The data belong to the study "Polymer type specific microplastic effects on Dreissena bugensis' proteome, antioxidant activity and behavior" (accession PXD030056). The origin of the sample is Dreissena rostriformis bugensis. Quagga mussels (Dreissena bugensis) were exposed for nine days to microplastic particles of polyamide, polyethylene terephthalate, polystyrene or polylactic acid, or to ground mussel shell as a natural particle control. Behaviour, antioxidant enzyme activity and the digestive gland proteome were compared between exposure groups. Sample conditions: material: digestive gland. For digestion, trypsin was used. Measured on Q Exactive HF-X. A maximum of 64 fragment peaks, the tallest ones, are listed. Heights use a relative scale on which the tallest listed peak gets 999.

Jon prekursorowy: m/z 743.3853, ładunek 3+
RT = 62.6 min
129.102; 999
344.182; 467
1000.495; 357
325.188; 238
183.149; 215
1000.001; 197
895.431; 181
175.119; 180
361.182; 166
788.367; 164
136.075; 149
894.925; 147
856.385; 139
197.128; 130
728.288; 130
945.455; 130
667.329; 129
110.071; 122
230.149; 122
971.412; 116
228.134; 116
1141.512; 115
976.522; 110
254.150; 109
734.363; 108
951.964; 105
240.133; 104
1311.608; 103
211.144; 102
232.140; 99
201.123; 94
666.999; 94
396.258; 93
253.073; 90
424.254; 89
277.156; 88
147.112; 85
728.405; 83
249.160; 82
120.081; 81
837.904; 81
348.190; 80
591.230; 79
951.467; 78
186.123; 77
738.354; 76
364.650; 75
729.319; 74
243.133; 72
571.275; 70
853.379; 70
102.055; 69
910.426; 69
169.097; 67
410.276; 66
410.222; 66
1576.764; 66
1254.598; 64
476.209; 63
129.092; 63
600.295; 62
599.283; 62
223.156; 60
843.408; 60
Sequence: TKPLNVTYGLGIDKHDDEGR (high)
PTMs: none | Theoretical neutral mass: 2227.1233 Da | Precursor mass error: +4.8 ppm | Matched intensity: 47% | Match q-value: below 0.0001 | Protein: DNA-(apurinic or apyrimidinic site) endonuclease (DPMN_041028, A0A9D4HVQ8) | Residues: 173-192 | Stretches of unproven order: T1-K2, T7-Y8, G11-I12
Ions assigned: 102.06: E immonium, 110.07: H immonium, 136.08: Y immonium, 175.12: y(1), 228.13: int(GLG), 230.15: b(2), 232.14: y(2), 325.19: int(PLN), 361.18: y(3), 364.65: y(6)(2+), 424.25: int(PLNV), 476.21: y(4), 591.23: y(5), 667.00: y(18)(3+), 667.33: y(18)(3+)+i, 728.29: y(6), 788.37: y(14)(2+), 837.90: y(15)(2+), 856.39: y(7), 894.93: y(16)(2+), 895.43: y(16)(2+)+i, 951.47: y(17)(2+), 951.96: y(17)(2+)+i, 971.41: y(8), 1000.00: y(18)(2+), 1000.50: y(18)(2+)+i, 1141.51: y(10), 1254.60: y(11), 1311.61: y(12)